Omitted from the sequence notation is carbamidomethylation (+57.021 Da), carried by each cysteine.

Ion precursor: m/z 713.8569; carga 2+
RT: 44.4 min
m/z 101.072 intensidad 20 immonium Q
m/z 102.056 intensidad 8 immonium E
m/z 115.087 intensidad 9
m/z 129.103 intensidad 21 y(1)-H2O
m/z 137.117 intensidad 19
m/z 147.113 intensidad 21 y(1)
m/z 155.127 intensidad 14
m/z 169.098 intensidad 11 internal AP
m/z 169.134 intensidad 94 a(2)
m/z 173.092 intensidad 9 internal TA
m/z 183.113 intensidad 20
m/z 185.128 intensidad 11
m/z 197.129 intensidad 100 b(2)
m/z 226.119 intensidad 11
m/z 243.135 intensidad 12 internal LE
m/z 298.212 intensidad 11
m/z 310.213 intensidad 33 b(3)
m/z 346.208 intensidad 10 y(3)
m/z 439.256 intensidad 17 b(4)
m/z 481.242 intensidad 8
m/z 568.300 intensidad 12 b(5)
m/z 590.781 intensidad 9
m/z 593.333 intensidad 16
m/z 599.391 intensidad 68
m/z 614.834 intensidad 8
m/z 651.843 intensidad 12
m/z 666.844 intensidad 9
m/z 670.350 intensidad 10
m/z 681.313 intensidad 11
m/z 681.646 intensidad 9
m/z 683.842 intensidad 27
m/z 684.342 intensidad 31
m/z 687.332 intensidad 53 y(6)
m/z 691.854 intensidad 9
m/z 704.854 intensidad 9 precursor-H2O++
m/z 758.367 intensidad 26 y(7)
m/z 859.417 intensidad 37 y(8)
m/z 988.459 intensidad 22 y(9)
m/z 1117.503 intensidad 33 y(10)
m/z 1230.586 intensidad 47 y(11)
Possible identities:
1) PVLEETAPEDAQK [0.99]
Mods: none | Elemental formula: C61H99N15O24 | Calculated monoisotopic mass: 1425.6987 Da | Protein: Ras GTPase-activating protein-binding protein 1 (G3BP1, Q13283) | Residues the ladder does not order: P1-V2, P8-D10, A11-Q12

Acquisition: The sample was prepared from Homo sapiens. Fragmentation: HCD.